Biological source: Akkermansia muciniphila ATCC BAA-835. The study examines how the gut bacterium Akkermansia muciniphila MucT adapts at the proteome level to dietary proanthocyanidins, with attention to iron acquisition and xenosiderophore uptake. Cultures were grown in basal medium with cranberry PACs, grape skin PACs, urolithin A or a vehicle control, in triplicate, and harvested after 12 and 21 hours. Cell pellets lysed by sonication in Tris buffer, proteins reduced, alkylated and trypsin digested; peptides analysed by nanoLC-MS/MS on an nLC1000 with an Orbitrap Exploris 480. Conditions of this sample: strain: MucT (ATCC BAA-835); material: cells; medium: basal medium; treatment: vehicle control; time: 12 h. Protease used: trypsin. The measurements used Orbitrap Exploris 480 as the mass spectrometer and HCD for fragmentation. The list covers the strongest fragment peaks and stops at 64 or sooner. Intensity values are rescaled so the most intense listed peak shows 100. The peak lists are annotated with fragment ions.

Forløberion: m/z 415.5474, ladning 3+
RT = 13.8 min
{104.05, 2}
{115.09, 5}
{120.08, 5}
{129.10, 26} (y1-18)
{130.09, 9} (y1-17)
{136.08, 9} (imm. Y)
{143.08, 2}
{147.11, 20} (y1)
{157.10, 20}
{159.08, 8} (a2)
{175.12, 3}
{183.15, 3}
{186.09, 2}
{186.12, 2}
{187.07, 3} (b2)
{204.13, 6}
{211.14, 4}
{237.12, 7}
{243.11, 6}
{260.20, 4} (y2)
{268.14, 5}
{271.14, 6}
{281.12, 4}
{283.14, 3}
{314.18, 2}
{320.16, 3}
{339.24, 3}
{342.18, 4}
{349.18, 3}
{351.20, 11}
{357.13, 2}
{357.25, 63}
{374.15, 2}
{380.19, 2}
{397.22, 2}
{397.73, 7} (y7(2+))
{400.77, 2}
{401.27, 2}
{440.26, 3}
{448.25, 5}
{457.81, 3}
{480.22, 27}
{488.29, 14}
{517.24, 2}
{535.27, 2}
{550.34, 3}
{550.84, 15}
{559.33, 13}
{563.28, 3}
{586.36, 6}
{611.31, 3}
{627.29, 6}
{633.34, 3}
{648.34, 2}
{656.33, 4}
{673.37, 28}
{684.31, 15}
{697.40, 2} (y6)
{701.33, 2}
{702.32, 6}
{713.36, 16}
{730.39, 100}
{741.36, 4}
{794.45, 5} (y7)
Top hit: DATYPSNHVLK, probability 90%
Modified residues: none
Molecular formula: C55H85N15O18
Theoretical neutral mass: 1243.6197 Da
Mass error: +0.5 ppm
Share of listed intensity explained: 16%
Backbone bonds with an ion: 5 of 10
Order not fixed by the main ion series: D1-A2, T3-Y4, S6-V9
Probable co-eluting peptide: VGNAMPLK/2 at m/z 415.23, with b2 157.10, b3 271.14, b4 342.18, y3 357.25, y4 488.29, y5 559.33, y6 673.37, y7 730.39